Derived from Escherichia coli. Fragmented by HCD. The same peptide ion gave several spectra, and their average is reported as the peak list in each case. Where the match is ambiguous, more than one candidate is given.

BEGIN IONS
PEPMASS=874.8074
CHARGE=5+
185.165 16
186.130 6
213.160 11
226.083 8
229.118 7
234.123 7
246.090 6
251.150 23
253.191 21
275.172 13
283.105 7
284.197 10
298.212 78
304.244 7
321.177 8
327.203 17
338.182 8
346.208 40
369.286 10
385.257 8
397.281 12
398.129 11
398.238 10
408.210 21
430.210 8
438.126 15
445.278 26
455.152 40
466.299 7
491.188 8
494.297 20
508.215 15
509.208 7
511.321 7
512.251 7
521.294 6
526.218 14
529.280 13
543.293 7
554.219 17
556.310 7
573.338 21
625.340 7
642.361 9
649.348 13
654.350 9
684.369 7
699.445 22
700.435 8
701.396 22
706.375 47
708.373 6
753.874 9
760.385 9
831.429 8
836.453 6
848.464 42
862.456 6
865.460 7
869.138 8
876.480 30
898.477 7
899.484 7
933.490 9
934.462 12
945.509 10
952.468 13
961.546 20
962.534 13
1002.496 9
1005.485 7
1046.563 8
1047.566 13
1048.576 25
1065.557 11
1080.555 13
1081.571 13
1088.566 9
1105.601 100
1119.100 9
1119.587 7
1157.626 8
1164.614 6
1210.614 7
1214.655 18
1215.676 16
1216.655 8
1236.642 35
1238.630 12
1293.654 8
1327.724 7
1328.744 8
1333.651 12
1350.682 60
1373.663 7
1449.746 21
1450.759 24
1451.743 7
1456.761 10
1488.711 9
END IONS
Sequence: GEGFTSGVTNN[Deamidated]GRDALRQN[Deamidated]GDGVGGSITYDYEGFGIGGAISSSK (prob. 40%); or GEGFTSGVTN[Deamidated]NGRDALRQN[Deamidated]GDGVGGSITYDYEGFGIGGAISSSK (prob. 10%); or GEGFTSGVTN[Deamidated]N[Deamidated]GRDALRQNGDGVGGSITYDYEGFGIGGAISSSK (prob. 10%)
The fragments leave the site open.
Ions assigned (best match): y8+ = 706.38, y10+ = 876.48, y4+ = 408.21, y7+ = 649.35, y3+ = 321.18, b3-H2O+ = 226.08, y5+ = 521.29